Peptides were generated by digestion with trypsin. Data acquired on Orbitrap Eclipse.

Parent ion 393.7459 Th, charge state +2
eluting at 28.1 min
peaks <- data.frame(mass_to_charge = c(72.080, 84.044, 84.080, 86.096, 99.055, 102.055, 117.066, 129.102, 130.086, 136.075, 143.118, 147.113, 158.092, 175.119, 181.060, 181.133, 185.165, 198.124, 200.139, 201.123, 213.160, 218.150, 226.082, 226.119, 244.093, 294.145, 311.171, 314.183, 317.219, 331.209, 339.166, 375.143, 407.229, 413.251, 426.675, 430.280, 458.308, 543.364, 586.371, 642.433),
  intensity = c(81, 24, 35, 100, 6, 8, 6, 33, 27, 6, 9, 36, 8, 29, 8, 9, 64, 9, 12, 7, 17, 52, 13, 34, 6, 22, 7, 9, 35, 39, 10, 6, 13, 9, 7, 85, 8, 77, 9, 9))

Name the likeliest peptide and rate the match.
GSVIVGVR
Confidence in the match: 99%

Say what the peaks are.
immonium V (72.080), immonium L/I (86.096), a2 (117.066), y1-NH3 (158.092), y1 (175.119), int(VI-CO) (185.165), int(VI) (213.160), b3-H2O (226.119), y3-NH3 (314.183), y3 (331.209), y4-NH3 (413.251), y4 (430.280), y5 (543.364), y6 (642.433)

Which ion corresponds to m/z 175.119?
Assignment for m/z 175.119: y1, i.e. the last residue (R), charge 1+.

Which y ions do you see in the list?
y1, y3, y4, y5 and y6.

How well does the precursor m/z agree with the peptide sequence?
Error in ppm: +1.7 (calculated m/z 393.7452).

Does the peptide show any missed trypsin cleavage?
No site was missed.